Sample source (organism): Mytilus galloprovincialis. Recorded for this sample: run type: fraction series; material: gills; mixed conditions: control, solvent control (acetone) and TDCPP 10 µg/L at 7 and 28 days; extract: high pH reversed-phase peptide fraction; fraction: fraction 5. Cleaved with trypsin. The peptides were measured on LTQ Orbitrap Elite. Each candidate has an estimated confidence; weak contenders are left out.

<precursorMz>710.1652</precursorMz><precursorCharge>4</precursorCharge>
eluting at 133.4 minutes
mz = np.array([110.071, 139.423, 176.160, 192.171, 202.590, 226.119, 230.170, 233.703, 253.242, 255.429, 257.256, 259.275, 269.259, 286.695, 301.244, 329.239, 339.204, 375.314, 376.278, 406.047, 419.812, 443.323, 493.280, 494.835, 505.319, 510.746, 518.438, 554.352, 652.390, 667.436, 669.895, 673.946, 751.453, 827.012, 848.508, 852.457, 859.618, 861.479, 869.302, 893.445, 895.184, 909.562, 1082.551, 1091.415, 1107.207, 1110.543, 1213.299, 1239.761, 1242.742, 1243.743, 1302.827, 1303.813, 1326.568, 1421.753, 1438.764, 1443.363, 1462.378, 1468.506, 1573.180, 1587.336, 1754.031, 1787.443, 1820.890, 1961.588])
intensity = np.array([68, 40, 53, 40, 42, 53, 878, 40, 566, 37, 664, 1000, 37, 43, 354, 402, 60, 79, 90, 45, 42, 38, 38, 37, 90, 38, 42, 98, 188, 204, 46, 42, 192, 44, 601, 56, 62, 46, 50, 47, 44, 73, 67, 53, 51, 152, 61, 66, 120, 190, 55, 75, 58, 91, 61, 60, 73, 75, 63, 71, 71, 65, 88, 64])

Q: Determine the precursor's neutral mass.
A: By the relation M = (m/z − 1.00728) × 4, M is 2836.632 Da.

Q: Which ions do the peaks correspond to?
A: y1 +K[TMT6plex] 376.278; y2 +E 505.319; y3 +F 652.390; y4 +V 751.453; y5 +P 848.508; y7 +PK[TMT6plex] 1302.827; b1 +[TMT6plex]-V 329.239; b3 +PQ 554.352; b4 +L 667.436; b6 +IE 909.562; b10 1438.764; b10-NH3 1421.753; a1 301.244; internal PQL 339.204; intact tag 230.170

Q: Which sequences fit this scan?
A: [TMT6plex]-VPQLIERDEEPPK[TMT6plex]PVFEK[TMT6plex] (99%)